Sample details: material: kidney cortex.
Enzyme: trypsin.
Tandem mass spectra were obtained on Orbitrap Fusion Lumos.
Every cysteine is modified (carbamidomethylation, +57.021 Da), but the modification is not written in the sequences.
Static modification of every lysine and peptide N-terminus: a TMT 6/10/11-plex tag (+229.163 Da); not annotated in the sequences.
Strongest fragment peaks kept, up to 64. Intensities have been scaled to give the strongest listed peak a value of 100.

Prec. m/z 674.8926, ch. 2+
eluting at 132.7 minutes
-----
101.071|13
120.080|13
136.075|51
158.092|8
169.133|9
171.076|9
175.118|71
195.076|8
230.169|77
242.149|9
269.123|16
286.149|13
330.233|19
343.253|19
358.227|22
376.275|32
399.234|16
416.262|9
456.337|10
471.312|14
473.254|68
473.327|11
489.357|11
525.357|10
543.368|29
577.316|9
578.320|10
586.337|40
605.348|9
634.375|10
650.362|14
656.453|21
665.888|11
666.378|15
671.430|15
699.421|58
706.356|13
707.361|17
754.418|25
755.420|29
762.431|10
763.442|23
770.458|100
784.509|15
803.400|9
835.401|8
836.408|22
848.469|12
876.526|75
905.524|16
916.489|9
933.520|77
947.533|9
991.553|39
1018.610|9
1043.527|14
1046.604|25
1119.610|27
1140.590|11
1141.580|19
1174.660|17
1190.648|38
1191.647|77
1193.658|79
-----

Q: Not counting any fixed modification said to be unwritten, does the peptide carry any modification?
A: None to report.

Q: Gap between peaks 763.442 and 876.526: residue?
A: The observed gap, 113.084, agrees with the residue mass of leucine or isoleucine (L/I), 113.084.

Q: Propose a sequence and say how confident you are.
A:
* QDLLAYLQR: 0.99

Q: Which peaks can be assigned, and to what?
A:
770.458 → b5
230.169 → intact tag
933.520 → b6
876.526 → y7
175.118 → y1
473.254 → b2
699.421 → b4
136.075 → imm Y
586.337 → b3
991.553 → y8
1046.604 → b7
763.442 → y6
358.227 → b1
330.233 → a1
1174.660 → b8
399.234 → y3-NH3
905.524 → a6
671.430 → a4
666.378 → prec-NH3(2+)
650.362 → y5
101.071 → imm Q
286.149 → y2-NH3
665.888 → prec-H2O(2+)
916.489 → b6-NH3
1018.610 → a7
242.149 → LQ internal
416.262 → y3
158.092 → y1-NH3
Probable second peptide in the scan: LISLQPPGMTPVSQAPR, 3+, precursor 674.39. Ions: b2 456.337, b3 543.368, b4 656.453, y7 754.418, b5 784.509, y10 1043.527